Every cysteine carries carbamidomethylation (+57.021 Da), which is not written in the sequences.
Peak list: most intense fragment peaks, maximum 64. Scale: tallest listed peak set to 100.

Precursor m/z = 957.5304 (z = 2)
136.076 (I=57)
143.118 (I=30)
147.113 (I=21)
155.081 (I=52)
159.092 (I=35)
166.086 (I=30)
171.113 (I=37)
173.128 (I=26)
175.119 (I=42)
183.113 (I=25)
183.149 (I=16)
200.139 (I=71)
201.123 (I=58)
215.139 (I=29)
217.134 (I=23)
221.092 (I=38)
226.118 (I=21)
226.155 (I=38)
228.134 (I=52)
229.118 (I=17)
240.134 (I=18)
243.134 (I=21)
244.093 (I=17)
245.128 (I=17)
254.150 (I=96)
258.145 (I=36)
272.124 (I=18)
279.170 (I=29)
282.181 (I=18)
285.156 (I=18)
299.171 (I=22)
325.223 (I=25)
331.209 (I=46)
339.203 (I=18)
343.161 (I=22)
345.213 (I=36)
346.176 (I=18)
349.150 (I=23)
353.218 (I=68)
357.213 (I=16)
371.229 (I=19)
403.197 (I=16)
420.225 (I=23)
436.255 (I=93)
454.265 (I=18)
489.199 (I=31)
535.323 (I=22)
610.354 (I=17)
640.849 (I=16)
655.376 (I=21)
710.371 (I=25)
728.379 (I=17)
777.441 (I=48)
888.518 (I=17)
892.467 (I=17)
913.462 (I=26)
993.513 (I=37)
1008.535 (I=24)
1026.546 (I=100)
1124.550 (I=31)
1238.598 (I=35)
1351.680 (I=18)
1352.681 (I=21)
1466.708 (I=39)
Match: ELEDKINALPGVVTVGLF
Conf.: fairly high, 90%
Lower-ranked matches: none found
Elemental formula: C88H144N20O27; Error: -2.5 ppm; Cleavages seen: 6 of 17; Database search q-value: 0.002; Protein match: Ribose-5-phosphate isomerase A (rpiA, B6EKP6); Position in protein: 181-198; Neutral mass: 1913.046 Da; Cleavage: one end was not made by the enzyme; Order not fixed by the main ion series: E1-L2, E3-I6, N7-A8, P10-G16
Peaks accounted for:
136.076 (I=57) = ?
143.118 (I=30) = ?
147.113 (I=21) = ?
155.081 (I=52) = ?
159.092 (I=35) = ?
166.086 (I=30) = y1
171.113 (I=37) = ?
173.128 (I=26) = ?
175.119 (I=42) = ?
183.113 (I=25) = ?
183.149 (I=16) = ?
200.139 (I=71) = ?
201.123 (I=58) = ?
215.139 (I=29) = a2
217.134 (I=23) = ?
221.092 (I=38) = ?
226.118 (I=21) = ?
226.155 (I=38) = ?
228.134 (I=52) = ?
229.118 (I=17) = ?
240.134 (I=18) = ?
243.134 (I=21) = b2
244.093 (I=17) = ?
245.128 (I=17) = ?
254.150 (I=96) = ?
258.145 (I=36) = ?
272.124 (I=18) = ?
279.170 (I=29) = y2
282.181 (I=18) = ?
285.156 (I=18) = ?
299.171 (I=22) = ?
325.223 (I=25) = ?
331.209 (I=46) = ?
339.203 (I=18) = ?
343.161 (I=22) = ?
345.213 (I=36) = ?
346.176 (I=18) = ?
349.150 (I=23) = ?
353.218 (I=68) = ?
357.213 (I=16) = ?
371.229 (I=19) = ?
403.197 (I=16) = ?
420.225 (I=23) = ?
436.255 (I=93) = ?
454.265 (I=18) = ?
489.199 (I=31) = ?
535.323 (I=22) = ?
610.354 (I=17) = ?
640.849 (I=16) = ?
655.376 (I=21) = ?
710.371 (I=25) = b6-18
728.379 (I=17) = b6
777.441 (I=48) = ?
888.518 (I=17) = y9
892.467 (I=17) = ?
913.462 (I=26) = b8
993.513 (I=37) = ?
1008.535 (I=24) = b9-18
1026.546 (I=100) = b9
1124.550 (I=31) = ?
1238.598 (I=35) = ?
1351.680 (I=18) = ?
1352.681 (I=21) = ?
1466.708 (I=39) = ?

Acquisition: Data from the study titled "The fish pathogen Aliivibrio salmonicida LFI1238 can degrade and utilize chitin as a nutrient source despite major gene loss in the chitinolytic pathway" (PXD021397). This sample is of Aliivibrio salmonicida LFI1238 origin. Recorded for this sample: strain: LFI1238; medium: minimal medium with 1% beta-chitin as sole carbon source; time: mid-exponential phase. The protein sample was treated with trypsin for digestion. The mass spectrometer used was Q Exactive, with HCD as the fragmentation method.